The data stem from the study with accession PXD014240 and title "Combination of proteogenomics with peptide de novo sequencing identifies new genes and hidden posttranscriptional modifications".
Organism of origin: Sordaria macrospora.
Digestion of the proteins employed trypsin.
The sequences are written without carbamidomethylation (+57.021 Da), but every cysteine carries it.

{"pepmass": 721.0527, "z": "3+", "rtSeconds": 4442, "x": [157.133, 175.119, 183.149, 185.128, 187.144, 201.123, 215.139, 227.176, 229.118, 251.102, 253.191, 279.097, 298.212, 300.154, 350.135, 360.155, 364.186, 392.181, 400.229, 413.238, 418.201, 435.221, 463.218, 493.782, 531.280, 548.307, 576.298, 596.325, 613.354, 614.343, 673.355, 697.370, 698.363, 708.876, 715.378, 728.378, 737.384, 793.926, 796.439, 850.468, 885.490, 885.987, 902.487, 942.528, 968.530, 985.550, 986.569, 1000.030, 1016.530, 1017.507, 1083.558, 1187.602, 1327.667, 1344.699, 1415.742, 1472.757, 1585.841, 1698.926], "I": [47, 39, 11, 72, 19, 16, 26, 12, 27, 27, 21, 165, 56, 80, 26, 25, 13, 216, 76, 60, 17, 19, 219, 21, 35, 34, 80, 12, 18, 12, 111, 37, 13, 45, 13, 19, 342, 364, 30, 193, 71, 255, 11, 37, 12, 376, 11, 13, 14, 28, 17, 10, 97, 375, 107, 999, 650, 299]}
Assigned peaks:
* 157.133 = internal-IA-CO
* 175.119 = y1+
* 185.128 = internal-IA
* 201.123 = internal-VT
* 227.176 = internal-IL
* 229.118 = internal-DI
* 251.102 = a2+
* 279.097 = b2+
* 298.212 = internal-IAI
* 300.154 = internal-DIA
* 360.155 = internal-PFD
* 364.186 = a3+
* 392.181 = b3+
* 400.229 = y4+
* 413.238 = internal-DIAI
* 435.221 = a4+
* 463.218 = b4+
* 548.307 = a5+
* 576.298 = b5+
* 596.325 = y6-NH3+
* 613.354 = y6+
* 697.370 = y7-NH3+
* 715.378 = parent-NH3+++
* 796.439 = y8-NH3+
* 885.490 = y18++
* 968.530 = y10-NH3+
* 985.550 = y10+
* 1083.558 = y11-NH3+
* 1327.667 = y13-NH3+
* 1344.699 = y13+
* 1415.742 = y14+
* 1472.757 = y15+
* 1585.841 = y16+
* 1698.926 = y17+
Suggested sequence: YDIAILGAPFDTAVTGRPGAR - secure, 99%
Monoisotopic mass: 2160.1328 Da | Share of listed intensity explained: 73% | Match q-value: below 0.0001 | Order not fixed by the main ion series: Y1-D2, P9-D11, T12-T15, G16-R17, P18-A20